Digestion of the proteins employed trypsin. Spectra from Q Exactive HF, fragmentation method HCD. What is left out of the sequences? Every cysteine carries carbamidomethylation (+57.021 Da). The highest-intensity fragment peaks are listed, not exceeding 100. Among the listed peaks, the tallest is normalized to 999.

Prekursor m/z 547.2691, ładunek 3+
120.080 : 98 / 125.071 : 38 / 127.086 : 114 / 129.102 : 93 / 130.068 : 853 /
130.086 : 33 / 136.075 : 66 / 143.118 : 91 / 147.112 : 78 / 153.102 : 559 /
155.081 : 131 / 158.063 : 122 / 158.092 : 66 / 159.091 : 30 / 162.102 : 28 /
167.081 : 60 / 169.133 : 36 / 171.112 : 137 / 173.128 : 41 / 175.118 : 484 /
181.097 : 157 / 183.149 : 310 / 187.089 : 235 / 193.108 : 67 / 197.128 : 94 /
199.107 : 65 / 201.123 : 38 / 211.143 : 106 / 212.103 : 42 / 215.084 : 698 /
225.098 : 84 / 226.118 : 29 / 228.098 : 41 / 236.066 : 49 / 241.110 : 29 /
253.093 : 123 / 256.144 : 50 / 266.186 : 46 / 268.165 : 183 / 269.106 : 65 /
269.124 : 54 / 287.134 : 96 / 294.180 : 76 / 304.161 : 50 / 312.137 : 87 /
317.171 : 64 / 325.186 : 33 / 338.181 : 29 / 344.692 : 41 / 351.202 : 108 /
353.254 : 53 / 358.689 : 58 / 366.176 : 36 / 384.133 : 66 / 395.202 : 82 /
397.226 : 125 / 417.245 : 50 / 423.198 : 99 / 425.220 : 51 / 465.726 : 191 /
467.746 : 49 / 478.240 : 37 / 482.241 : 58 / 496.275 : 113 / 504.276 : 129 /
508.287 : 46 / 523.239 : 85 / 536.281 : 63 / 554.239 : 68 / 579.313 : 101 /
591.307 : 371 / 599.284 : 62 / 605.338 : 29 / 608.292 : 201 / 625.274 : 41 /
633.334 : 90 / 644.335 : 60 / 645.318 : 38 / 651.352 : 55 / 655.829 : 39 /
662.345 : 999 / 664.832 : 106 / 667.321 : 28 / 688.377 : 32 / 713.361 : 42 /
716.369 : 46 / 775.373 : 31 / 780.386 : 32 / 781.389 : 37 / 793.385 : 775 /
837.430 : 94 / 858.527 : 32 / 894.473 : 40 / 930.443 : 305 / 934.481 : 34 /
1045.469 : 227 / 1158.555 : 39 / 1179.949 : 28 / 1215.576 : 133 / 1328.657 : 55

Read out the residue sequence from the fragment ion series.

Precursor record: m/z 547.2691 | charge 3+ | neutral mass 1638.785 Da.

y ladder, read from the C-terminal end, beginning with water plus a proton (19.018):
y1 175.118: +156.100 = R
y2 304.161: +129.043 = E
y3 417.245: +113.084 = L/I
y4 504.276: +87.031 = S
y5 591.307: +87.031 = S
y6 662.345: +71.038 = A
y7 793.385: +131.040 = M
y8 930.443: +137.058 = H
y9 1045.469: +115.026 = D
y10 1158.555: +113.086 = L/I
y11 1215.576: +57.021 = G
y12 1328.657: +113.081 = L/I
Interval from the last y ion to the full peptide (MH+): 311.14 = a gap, not read here

b ladder (N-terminus first), start = proton (1.007):
b1 158.063: +157.056 = M with the terminal +26.02
b2 215.084: +57.021 = G
b3 312.137: +97.053 = P
b4 425.220: +113.083 = L/I
b5 482.241: +57.021 = G

The sequence assigned to this spectrum is [Delta:H(2)C(2)]-MGPLGLDHMASSIER, and its computed mass is 1638.786 Da. The masses do not tell L from I, so that choice is not read from the ladders.

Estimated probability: 90%
Labelled peaks: 127.086: int(GP-CO); 130.068: a1; 143.118: int(LG-CO); 155.081: int(GP); 158.063: b1; 158.092: y1-NH3; 171.112: int(LG); 173.128: int(SI-CO); 175.118: y1; 183.149: int(PL-CO); 187.089: a2; 201.123: int(SI); 211.143: int(PL); 215.084: b2; 225.098: int(DH-CO); 241.110: int(HM-CO); 253.093: int(DH); 268.165: int(GPL); 269.106: int(HM); 287.134: y2-NH3; 304.161: y2; 312.137: b3; 325.186: int(GPLG); 366.176: int(LDH); 384.133: int(DHM); 397.226: a4; 417.245: y3; 423.198: int(GLDH); 425.220: b4; 465.726: y8++; 482.241: b5; 496.275: int(PLGLD); 504.276: y4; 523.239: y9++; 591.307: y5; 599.284: y11-H2O++; 608.292: y11++; 633.334: int(PLGLDH); 644.335: y6-H2O; 645.318: y6-NH3; 655.829: y12-H2O++; 662.345: y6; 664.832: y12++; 713.361: y13++; 775.373: y7-H2O; 793.385: y7; 930.443: y8; 1045.469: y9; 1158.555: y10; 1215.576: y11; 1328.657: y12